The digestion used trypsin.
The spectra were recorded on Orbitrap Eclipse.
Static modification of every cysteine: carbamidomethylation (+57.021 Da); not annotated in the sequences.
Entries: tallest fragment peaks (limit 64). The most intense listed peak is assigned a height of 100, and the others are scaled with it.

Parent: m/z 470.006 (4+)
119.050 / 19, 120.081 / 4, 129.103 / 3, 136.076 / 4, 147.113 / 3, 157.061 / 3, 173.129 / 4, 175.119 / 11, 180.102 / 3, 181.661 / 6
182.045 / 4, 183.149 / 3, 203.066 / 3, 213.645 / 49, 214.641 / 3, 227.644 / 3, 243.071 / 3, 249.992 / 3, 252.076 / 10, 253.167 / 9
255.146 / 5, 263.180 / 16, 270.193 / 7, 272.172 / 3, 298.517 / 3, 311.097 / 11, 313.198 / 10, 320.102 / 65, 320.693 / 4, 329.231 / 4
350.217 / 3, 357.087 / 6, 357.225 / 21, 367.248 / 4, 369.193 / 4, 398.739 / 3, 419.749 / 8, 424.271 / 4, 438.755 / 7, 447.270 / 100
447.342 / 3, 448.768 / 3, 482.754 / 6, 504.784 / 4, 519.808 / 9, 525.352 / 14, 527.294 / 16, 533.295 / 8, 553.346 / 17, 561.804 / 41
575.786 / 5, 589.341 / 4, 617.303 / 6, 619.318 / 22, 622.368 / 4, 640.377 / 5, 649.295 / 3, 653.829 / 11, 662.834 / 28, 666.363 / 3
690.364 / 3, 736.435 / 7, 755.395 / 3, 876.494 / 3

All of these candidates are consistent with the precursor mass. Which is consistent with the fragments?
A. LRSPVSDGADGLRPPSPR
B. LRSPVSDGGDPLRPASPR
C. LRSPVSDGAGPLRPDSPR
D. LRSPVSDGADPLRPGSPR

LRSPVSDGGDPLRPASPR, option B. b and y ions matched: 14 for A, 17 for B, 14 for C and 14 for D.

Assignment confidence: firm, 99%
Identified fragments: 175.119 = y1 | 272.172 = y2 | 527.294 = y5 | 398.739 = y7(2+) | 447.270 = y8(2+) | 298.517 = y8(3+) | 504.784 = y9(2+) | 533.295 = y10(2+) | 561.804 = y11(2+) | 619.318 = y12(2+) | 662.834 = y13(2+) | 270.193 = b2 | 357.225 = b3 | 227.644 = b4(2+) | 553.346 = b5 | 640.377 = b6 | 320.693 = b6(2+) | 255.146 = y2-NH3 | 666.363 = y6-NH3 | 438.755 = y8-NH3(2+) | 653.829 = y13-H2O(2+) | 253.167 = b2-NH3 | 622.368 = b6-H2O | 329.231 = a3 | 525.352 = a5 | 203.066 = internal SD | 367.248 = internal PLR